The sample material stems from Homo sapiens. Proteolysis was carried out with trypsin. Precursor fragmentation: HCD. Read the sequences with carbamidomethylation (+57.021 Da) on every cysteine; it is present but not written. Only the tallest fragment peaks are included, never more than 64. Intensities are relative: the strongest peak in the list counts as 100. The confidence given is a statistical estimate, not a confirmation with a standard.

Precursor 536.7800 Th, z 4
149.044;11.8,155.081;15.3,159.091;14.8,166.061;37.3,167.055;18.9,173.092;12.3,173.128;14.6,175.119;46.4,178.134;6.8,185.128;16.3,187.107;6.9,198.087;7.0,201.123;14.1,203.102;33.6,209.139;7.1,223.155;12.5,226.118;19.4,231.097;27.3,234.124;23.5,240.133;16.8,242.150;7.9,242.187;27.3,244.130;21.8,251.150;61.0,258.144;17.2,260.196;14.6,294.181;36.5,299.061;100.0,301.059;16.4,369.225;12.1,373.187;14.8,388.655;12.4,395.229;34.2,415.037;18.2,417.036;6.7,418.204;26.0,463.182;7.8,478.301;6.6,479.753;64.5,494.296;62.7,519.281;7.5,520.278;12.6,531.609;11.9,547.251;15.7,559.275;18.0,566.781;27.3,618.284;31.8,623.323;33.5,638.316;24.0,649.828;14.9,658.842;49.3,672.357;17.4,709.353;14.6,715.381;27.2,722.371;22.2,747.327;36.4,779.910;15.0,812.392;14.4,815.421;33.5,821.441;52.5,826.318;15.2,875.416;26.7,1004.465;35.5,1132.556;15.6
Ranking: {"(+43.01)-LKTEAEIALKEKEAENER": "90%"}
Modifications: carbamylation on the N-terminus | Precursor error: -9.9 ppm | Matched intensity: 31% | Cleavages seen: 13 of 17 | Protein match: Plectin (PLEC, Q15149) | Residues: 1985-2002 | Order taken from the database: L1-E4, N16-E17
Interpreted peaks:
149.044;11.8 "unassigned",155.081;15.3 "unassigned",159.091;14.8 "unassigned",166.061;37.3 "unassigned",167.055;18.9 "unassigned",173.092;12.3 "unassigned",173.128;14.6 "unassigned",175.119;46.4 "y(1)",178.134;6.8 "unassigned",185.128;16.3 "unassigned",187.107;6.9 "unassigned",198.087;7.0 "unassigned",201.123;14.1 "unassigned",203.102;33.6 "unassigned",209.139;7.1 "unassigned",223.155;12.5 "unassigned",226.118;19.4 "unassigned",231.097;27.3 "unassigned",234.124;23.5 "unassigned",240.133;16.8 "unassigned",242.150;7.9 "unassigned",242.187;27.3 "unassigned",244.130;21.8 "unassigned",251.150;61.0 "unassigned",258.144;17.2 "b(4)^2+",260.196;14.6 "unassigned",294.181;36.5 "unassigned",299.061;100.0 "unassigned",301.059;16.4 "unassigned",369.225;12.1 "unassigned",373.187;14.8 "unassigned",388.655;12.4 "unassigned",395.229;34.2 "unassigned",415.037;18.2 "unassigned",417.036;6.7 "unassigned",418.204;26.0 "y(3)",463.182;7.8 "unassigned",478.301;6.6 "unassigned",479.753;64.5 "unassigned",494.296;62.7 "unassigned",519.281;7.5 "unassigned",520.278;12.6 "y(13)^3+",531.609;11.9 "unassigned",547.251;15.7 "y(4)",559.275;18.0 "unassigned",566.781;27.3 "y(9)^2+",618.284;31.8 "y(5)",623.323;33.5 "y(10)^2+",638.316;24.0 "unassigned",649.828;14.9 "y(11)-H2O^2+",658.842;49.3 "y(11)^2+",672.357;17.4 "unassigned",709.353;14.6 "unassigned",715.381;27.2 "y(12)^2+",722.371;22.2 "unassigned",747.327;36.4 "y(6)",779.910;15.0 "y(13)^2+",812.392;14.4 "unassigned",815.421;33.5 "y(14)^2+",821.441;52.5 "unassigned",826.318;15.2 "unassigned",875.416;26.7 "y(7)",1004.465;35.5 "y(8)",1132.556;15.6 "y(9)"